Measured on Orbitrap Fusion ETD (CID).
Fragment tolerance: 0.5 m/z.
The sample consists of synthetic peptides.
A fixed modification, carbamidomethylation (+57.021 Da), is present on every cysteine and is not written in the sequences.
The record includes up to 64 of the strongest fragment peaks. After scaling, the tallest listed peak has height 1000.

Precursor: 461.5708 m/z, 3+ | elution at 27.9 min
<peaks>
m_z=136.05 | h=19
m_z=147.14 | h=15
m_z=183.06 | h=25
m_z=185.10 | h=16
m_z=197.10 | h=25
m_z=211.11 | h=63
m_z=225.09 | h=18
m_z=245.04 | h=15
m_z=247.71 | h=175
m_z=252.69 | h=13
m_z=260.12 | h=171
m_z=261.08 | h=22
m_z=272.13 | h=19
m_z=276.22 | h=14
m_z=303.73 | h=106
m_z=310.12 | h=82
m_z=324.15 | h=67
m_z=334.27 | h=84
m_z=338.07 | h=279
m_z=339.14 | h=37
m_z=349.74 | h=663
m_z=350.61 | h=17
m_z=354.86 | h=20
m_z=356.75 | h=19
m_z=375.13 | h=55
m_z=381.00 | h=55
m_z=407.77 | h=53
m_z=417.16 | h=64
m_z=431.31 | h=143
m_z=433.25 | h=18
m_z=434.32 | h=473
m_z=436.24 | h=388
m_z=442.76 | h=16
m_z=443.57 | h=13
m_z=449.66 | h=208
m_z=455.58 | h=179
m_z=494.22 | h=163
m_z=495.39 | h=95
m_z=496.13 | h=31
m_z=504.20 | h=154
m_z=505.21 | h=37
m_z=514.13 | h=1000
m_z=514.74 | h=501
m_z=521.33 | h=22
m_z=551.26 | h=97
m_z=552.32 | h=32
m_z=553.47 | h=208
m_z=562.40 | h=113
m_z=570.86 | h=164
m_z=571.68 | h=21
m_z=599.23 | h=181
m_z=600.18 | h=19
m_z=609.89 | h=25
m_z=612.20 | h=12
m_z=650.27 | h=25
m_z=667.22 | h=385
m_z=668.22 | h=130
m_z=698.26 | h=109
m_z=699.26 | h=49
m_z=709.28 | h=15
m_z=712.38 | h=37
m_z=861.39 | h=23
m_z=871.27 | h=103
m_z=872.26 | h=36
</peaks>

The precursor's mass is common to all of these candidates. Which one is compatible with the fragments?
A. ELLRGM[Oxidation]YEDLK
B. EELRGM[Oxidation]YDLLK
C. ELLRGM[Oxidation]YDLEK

A. Count the b and y ions that match: 13 for A, 4 for B and 11 for C.

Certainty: very strong
Peaks accounted for: y8 2+ (514.13) | b6-H2O 2+ (349.74) | y7 2+ (436.24) | y5 (667.22) | b3-H2O (338.07) | b9-H2O 2+ (553.47) | parent-H2O 3+ (455.58) | y2 (260.12) | y9 2+ (570.86) | b4-H2O (494.22) | y4 (504.20) | b7-H2O 2+ (431.31) | y5 M+1 (668.22) | b9 2+ (562.40) | b6-H2O (698.26) | y7 (871.27) | b5-H2O (551.26) | y5 2+ (334.27) | y9 3+ (381.00) | y3 (375.13) | y6 2+ (407.77) | y4 M+1 (505.21) | y7 M+1 (872.26) | b5-H2O M+1 (552.32) | b10-H2O 2+ (609.89) | y5-NH3 (650.27) | b7-H2O (861.39)